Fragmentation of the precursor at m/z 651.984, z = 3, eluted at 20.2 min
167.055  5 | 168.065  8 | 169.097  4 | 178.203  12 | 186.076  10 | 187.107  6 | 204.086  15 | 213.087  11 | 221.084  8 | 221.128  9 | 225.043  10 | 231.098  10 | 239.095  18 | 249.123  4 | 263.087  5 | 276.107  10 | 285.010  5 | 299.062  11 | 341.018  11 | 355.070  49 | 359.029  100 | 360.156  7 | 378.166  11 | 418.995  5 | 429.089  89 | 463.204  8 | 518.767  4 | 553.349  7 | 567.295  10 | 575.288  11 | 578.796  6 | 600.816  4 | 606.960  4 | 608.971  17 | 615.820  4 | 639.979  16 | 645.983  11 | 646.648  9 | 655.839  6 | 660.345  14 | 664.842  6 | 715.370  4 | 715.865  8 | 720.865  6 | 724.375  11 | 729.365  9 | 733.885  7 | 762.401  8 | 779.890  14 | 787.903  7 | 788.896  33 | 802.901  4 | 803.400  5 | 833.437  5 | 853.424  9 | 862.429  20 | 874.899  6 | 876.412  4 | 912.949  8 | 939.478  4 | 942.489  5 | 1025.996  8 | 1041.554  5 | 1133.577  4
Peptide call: [Acetyl]-STFEQTKEQAGKKAEET
ID confidence: 99%
Chemical formula: C82H132N22O33
Backbone bonds with an ion: 9 of 16
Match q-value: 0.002
From protein: Uncharacterized protein (LOC112280824, A9TMN8)
Location: 2-18
Marked peaks:
213.087: b2-H2O
231.098: b2
360.156: b3-H2O
378.166: b3
575.288: y15+++
600.816: y11-H2O++
608.971: y16+++
645.983: prec-H2O+++
660.345: y12++
715.370: y13-H2O++
715.865: y13-NH3++
724.375: y13++
762.401: y7
779.890: b14-H2O++
788.896: b14++
833.437: y8
853.424: b15++
862.429: y15++
912.949: y16++

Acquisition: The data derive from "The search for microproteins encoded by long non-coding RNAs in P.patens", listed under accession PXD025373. Sample from Physcomitrium patens. No protease was used to prepare these peptides. Mass spectrometer Q Exactive HF, fragmentation HCD.